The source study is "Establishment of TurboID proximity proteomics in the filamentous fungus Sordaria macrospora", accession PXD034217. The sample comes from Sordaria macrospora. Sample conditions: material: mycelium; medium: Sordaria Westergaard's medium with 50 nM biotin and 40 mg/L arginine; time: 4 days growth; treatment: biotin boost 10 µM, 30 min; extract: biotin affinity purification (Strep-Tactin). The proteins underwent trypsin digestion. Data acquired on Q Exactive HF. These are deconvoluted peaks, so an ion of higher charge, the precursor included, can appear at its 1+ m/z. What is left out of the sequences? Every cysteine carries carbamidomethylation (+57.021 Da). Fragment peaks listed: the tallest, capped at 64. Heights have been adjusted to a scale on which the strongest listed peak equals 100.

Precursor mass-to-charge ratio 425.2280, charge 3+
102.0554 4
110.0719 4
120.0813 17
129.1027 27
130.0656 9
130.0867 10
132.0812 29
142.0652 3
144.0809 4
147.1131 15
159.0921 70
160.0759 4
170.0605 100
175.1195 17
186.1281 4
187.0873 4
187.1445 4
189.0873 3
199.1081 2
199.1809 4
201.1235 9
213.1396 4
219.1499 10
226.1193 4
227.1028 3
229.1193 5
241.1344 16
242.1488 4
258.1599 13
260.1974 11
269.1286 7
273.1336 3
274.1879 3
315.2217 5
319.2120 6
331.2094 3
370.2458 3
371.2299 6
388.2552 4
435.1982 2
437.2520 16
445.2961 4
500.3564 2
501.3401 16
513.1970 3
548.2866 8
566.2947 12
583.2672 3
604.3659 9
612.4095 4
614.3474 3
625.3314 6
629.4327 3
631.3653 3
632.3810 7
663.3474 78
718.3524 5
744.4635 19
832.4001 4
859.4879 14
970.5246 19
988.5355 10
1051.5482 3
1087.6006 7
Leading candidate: WVEDDKLQLK
Match confidence: 0.99
Mods: none
Matched intensity: 37%
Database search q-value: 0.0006
Source protein: Porphobilinogen deaminase (SMACR_07975, A0A8S8ZMP3)
Neutral mass: 1272.662 Da
Order not fixed by the main ion series: none
Matched peaks:
mz,ion
102.0554,immonium E
129.1027,y1-H2O+
130.0867,y1-NH3+
147.1131,y1+
159.0921,immonium W
258.1599,a2+
260.1974,y2+
315.2217,y5++
370.2458,y3-H2O+
371.2299,y3-NH3+
388.2552,y3+
501.3401,y4+
612.4095,y5-NH3+
629.4327,y5+
744.4635,y6+
859.4879,y7+
970.5246,y8-H2O+
988.5355,y8+
1087.6006,y9+